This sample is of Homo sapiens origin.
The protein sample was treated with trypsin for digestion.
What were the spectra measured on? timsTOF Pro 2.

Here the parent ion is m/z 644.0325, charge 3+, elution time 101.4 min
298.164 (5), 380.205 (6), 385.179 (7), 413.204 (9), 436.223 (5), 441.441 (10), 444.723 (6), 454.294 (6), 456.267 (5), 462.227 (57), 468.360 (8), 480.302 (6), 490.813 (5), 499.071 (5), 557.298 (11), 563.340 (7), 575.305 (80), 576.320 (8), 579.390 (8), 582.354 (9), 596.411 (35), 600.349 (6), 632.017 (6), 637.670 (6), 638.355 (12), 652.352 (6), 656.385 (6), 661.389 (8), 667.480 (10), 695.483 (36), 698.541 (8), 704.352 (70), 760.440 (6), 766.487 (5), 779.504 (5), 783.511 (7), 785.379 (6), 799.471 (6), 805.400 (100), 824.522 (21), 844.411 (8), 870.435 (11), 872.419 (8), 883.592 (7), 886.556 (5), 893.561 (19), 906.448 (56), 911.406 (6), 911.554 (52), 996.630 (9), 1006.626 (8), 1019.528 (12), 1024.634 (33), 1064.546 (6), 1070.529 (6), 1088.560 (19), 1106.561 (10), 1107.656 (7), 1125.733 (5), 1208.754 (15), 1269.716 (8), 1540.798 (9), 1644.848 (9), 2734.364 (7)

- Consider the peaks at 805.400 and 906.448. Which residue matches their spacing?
  With a residue mass of 101.048, threonine (T) matches the gap of 101.048.

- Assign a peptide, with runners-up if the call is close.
  - KLLLQVESLTTELSAER, 0.99

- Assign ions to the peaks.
  805.40 is y7; 575.31 is y5; 704.35 is y6; 462.23 is y4; 906.45 is y8; 911.55 is b8; 695.48 is b6; 596.41 is b5; 1024.63 is b9; 824.52 is b7; 1088.56 is y10-H2O; 1019.53 is y9; 638.36 is prec-NH3+++; 557.30 is y5-H2O; 1106.56 is y10; 667.48 is a6; 1006.63 is b9-H2O; 468.36 is b4; 579.39 is b5-NH3; 1107.66 is b10-H2O; 563.34 is b10++; 444.72 is y8-H2O++